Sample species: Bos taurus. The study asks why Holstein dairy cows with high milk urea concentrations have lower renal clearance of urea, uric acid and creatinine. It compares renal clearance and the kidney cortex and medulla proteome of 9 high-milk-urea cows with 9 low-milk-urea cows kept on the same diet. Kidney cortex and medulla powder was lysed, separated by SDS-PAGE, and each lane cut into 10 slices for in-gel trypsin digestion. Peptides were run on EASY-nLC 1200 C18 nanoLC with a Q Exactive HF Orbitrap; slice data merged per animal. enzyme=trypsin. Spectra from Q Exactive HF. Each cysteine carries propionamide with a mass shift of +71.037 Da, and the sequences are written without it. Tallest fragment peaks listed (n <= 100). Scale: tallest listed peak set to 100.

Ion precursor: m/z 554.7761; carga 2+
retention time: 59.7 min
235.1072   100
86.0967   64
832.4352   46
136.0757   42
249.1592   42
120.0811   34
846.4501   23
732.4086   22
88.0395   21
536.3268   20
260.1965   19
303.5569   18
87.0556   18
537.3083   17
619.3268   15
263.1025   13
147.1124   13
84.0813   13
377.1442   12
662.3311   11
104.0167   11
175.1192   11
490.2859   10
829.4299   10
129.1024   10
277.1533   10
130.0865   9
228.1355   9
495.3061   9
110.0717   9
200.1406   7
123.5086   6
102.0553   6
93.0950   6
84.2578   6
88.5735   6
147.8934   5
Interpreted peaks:
mz,ion
147.1124,y1
260.1965,y2
490.2859,y4
619.3268,y5
732.4086,y6
846.4501,y7
263.1025,b2
377.1442,b3
129.1024,y1-H2O
130.0865,y1-NH3
829.4299,y7-NH3
88.0395,a1
235.1072,a2
200.1406,internal-NL-CO
228.1355,internal-NL
84.0813,imm(K-NH3)
86.0967,imm(L/I)
87.0556,imm(N)
102.0553,imm(E)
120.0811,imm(F)
Plausible peptides:
1. DFNLETELK - 0.90
Monoisotopic mass: 1107.5448 Da
Error: -6.5 ppm
Intensity explained: 61%
Cleavages seen: 6 of 8
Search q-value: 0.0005
From protein: Golgin A4 (GOLGA4, A0A3Q1N365)
Organism: Bos taurus
Observed mass: 1107.538 Da
Stretches of unproven order: D1-F2, T6-E7